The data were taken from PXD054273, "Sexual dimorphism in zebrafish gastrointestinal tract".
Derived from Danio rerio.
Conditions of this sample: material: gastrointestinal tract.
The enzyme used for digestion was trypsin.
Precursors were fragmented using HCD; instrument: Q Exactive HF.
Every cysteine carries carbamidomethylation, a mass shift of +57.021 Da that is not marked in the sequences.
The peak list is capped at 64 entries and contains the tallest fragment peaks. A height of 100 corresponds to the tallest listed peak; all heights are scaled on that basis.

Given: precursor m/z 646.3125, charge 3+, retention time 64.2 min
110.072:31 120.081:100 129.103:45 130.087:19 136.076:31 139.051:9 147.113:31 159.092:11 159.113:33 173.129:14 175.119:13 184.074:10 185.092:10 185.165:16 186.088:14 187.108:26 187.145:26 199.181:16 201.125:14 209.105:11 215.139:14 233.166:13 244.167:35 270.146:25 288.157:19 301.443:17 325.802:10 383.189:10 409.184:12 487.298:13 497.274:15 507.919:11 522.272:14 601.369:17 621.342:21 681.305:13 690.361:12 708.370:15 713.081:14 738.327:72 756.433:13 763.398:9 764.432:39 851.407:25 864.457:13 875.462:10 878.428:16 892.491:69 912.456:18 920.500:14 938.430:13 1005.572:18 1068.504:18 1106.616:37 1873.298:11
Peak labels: [(147.113, "y1"), (244.167, "y2"), (681.305, "y5"), (738.327, "y6"), (851.407, "y7"), (409.184, "b4"), (522.272, "b5"), (621.342, "b6"), (708.370, "b7"), (912.456, "b9"), (129.103, "y1-H2O"), (130.087, "y1-NH3"), (690.361, "b7-H2O"), (1068.504, "b11-H2O"), (187.108, "a2"), (173.129, "internal SL-CO"), (201.125, "internal SL"), (270.146, "internal SSL-H2O"), (288.157, "internal SSL"), (110.072, "imm(H)"), (120.081, "imm(F)"), (136.076, "imm(Y)")]
Ranking:
  DVHGIVSFGSSLGCNYPK 99%
Modified residues: only the fixed ones
Molecular formula: C85H129N23O27S
Monoisotopic mass: 1935.9149 Da
Mass error: +0.4 ppm
Peptide ends: one end was not made by the enzyme